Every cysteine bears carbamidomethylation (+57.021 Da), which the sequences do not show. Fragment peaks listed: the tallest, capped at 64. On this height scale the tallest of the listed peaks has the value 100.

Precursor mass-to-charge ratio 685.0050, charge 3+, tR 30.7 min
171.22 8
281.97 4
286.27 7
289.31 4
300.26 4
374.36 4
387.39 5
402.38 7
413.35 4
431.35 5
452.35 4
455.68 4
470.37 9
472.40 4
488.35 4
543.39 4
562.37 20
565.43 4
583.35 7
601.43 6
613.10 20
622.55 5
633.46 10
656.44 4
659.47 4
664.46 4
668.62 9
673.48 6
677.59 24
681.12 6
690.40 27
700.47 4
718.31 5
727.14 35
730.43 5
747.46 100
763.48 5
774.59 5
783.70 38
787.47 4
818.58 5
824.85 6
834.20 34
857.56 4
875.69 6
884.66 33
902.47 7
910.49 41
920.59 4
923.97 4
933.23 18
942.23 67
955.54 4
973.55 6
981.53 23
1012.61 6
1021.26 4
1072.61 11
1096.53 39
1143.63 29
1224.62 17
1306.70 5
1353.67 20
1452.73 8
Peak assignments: 289.31 y2 +NR, 402.38 y3 +L, 562.37 y4 +C, 633.46 y5 +A, 690.40 y6 +G, 747.46 y7 +G, 374.36 y7^2, 910.49 y8 +Y, 981.53 y9 +A, 1096.53 y10 +D, 1224.62 y11 +K, 613.10 y11^2, 1353.67 y12 +E, 677.59 y12^2, 1452.73 y13 +V, 727.14 y13^2, 783.70 y14^2 +L, 834.20 y15^2 +T, 884.66 y16^2 +T, 942.23 y17^2 +D, 171.22 b2 +GL, 286.27 b3 +D, 387.39 b4 +T, 488.35 b5 +T, 601.43 b6 +L, 700.47 b7 +V, 1072.61 b10 +EKD, 1143.63 b11 +A, 1306.70 b12 +Y, 730.43 y7-NH3, 668.62 y12-H2O^2, 774.59 y14-H2O^2, 933.23 y17-H2O^2, 583.35 b6-H2O, 470.37 b9-H2O^2 or b5-H2O
Candidates:
* GLDTTLVEKDAYGGACLNR	0.99
Modifications: only the fixed ones
Calculated mass: 2051.9946 Da
Precursor mass error: -0.7 ppm
Share of listed intensity explained: 84%
Cleavages seen: 16 of 18
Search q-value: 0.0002
Observed mass: 2051.993 Da

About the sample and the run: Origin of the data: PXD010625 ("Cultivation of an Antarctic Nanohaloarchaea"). Protease used: trypsin. Spectra were acquired on Orbitrap Fusion Lumos. Fragments were measured at unit resolution, so match them within 0.5 m/z.